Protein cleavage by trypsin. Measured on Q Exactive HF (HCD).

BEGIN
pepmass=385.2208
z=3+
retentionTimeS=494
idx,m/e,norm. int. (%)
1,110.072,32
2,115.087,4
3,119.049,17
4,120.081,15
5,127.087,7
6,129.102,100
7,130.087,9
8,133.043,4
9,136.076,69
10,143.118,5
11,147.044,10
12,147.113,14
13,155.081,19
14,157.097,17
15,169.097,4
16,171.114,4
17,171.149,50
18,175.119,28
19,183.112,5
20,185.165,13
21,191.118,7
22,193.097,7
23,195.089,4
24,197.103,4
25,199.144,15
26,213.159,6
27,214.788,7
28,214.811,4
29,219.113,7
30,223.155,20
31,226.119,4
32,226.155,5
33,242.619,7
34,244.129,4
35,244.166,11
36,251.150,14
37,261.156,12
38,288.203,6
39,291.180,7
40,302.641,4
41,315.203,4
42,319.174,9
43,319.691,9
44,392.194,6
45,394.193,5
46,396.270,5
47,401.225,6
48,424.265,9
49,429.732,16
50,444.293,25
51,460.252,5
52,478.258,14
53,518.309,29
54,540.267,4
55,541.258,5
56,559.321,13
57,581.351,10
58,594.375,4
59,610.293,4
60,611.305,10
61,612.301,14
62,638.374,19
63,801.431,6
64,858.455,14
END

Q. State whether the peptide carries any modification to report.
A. No, none to report.

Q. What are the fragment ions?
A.
| m/z | ion |
|---|---|
| 110.072 | imm H |
| 136.076 | imm Y |
| 171.149 | a2 |
| 175.119 | y1 |
| 199.144 | b2 |
| 288.203 | y2 |
| 291.180 | y5^2 |
| 319.174 | y9^3 |
| 319.691 | y6^2 |
| 401.225 | y7^2 |
| 429.732 | y8^2 |
| 444.293 | y4 |
| 478.258 | y9^2 |
| 581.351 | y5 |
| 638.374 | y6 |
| 801.431 | y7 |
| 858.455 | y8 |

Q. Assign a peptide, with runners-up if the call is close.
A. VVPGYGHGVLR
Assignment confidence: 0.99